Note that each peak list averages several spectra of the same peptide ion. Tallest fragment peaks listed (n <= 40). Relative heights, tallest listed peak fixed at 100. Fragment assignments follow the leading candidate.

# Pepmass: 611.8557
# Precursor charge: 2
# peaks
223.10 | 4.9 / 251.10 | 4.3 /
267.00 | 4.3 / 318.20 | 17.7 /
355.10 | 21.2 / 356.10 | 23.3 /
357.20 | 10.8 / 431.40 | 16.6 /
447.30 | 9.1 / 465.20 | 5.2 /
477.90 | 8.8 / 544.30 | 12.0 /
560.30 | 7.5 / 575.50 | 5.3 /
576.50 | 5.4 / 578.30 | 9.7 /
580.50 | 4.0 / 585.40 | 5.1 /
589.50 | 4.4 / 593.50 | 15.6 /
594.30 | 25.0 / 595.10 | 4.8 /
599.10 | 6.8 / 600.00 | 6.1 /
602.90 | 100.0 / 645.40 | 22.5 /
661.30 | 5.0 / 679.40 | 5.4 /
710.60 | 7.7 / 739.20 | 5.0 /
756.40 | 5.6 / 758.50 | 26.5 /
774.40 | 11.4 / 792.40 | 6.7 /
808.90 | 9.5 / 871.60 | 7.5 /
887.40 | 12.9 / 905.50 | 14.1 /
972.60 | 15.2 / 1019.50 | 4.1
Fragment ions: [(223.10, "a2"), (251.10, "b2"), (318.20, "y3"), (431.40, "y4"), (447.30, "b4-H2O"), (465.20, "b4"), (477.90, "y9-H2O(2+)"), (544.30, "y5"), (560.30, "b5-H2O"), (578.30, "b5"), (602.90, "precursor-H2O(2+)"), (645.40, "y6"), (661.30, "b6-H2O"), (679.40, "b6"), (758.50, "y7"), (774.40, "b7-H2O"), (792.40, "b7"), (871.60, "y8"), (905.50, "b8"), (972.60, "y9"), (1019.50, "b9")]
Call: SYTIITLLNGK - 99%
PTMs: none | Chemical formula: C56H95N13O17 | Backbone bonds with an ion: 8 of 10 | Taxon: Schizosaccharomyces pombe | Stretches of unproven order: S1-Y2, G10-K11

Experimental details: The biological source of the sample is Schizosaccharomyces pombe. Fragmented using CID. Low-resolution MS/MS; allow 0.5 m/z on fragment masses.